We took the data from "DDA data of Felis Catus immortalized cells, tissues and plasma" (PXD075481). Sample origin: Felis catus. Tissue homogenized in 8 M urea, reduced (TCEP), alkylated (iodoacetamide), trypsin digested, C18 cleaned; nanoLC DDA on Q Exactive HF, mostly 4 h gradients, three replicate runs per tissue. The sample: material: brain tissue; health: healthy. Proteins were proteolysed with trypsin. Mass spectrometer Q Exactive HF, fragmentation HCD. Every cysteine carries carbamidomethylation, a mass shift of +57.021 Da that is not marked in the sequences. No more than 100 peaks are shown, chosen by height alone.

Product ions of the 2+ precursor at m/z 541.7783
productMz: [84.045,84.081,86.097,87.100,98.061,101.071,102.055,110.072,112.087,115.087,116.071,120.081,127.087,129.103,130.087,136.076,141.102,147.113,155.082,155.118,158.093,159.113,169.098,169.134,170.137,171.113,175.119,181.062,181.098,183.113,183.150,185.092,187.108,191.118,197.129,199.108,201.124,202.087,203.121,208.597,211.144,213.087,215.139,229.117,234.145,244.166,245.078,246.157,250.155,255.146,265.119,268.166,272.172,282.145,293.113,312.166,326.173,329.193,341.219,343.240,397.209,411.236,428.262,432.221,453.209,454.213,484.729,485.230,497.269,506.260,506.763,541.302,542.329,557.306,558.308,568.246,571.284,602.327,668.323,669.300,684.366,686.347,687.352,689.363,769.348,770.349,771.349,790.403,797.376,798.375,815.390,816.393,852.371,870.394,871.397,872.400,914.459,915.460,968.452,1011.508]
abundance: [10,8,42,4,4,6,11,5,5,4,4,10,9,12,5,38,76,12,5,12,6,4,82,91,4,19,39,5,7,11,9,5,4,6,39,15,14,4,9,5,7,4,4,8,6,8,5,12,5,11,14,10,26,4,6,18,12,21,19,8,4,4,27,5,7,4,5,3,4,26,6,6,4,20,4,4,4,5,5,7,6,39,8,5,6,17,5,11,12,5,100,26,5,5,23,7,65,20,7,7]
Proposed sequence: APVEEEVGPR 0.99
Mods: none
Chemical formula: C46H75N13O17
Precursor mass error: +1.5 ppm
Matched intensity: 62%
Backbone bonds with an ion: 9 of 9
From protein: Calmodulin regulated spectrin associated protein family member 3 (CAMSAP3, A0ABI8ACZ9)
Location: 977-986
Species: Felis catus
Order taken from the database: none
Peak labels:
imm. E-H2O	84.045
imm. E	102.055
imm. R-NH3	112.087
GP-CO internal	127.087
a2	141.102
GP internal	155.082
y1-NH3	158.093
b2	169.098
PV-CO internal	169.134
PV-CO internal iso1	170.137
y1	175.119
PV internal	197.129
VE-CO internal	201.124
VE internal	229.117
b3-H2O	250.155
y2-NH3	255.146
b3	268.166
y2	272.172
y3-NH3	312.166
PVE internal	326.173
y3	329.193
b4	397.209
y4-NH3	411.236
y4	428.262
y9^2	506.260
y9^2 iso1	506.763
y5	557.306
y5 iso1	558.308
y6	686.347
y6 iso1	687.352
y7-H2O	797.376
y7-H2O iso1	798.375
y7	815.390
y7 iso1	816.393
y8	914.459
y8 iso1	915.460
y9	1011.508